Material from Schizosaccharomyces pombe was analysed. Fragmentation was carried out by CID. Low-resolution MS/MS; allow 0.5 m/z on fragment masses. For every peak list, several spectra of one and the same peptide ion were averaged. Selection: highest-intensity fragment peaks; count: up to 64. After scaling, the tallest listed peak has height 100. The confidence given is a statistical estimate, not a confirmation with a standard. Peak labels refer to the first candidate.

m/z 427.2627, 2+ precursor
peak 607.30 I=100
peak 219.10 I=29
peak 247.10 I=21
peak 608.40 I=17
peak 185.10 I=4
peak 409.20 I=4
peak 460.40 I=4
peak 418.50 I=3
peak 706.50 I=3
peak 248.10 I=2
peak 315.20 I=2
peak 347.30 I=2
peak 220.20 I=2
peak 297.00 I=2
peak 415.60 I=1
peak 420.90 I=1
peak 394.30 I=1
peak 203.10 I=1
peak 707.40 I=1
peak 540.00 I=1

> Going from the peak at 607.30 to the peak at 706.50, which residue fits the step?
Taking the difference yields 99.20, in agreement with valine (V), residue mass 99.07.

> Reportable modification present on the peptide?
No.

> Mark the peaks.
y4: 460.40
y5 +F: 607.30
y6 +V: 706.50
b2 +FV: 247.10
a2: 219.10
precursor-H2O++: 418.50
y5 13C: 608.40

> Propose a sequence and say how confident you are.
* FVFLVTK (prob. 99%)

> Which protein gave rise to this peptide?
Protein phosphatase PP2A regulatory subunit A (paa1, Q9UT08), residues 193 to 199.

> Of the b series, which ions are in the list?
b2.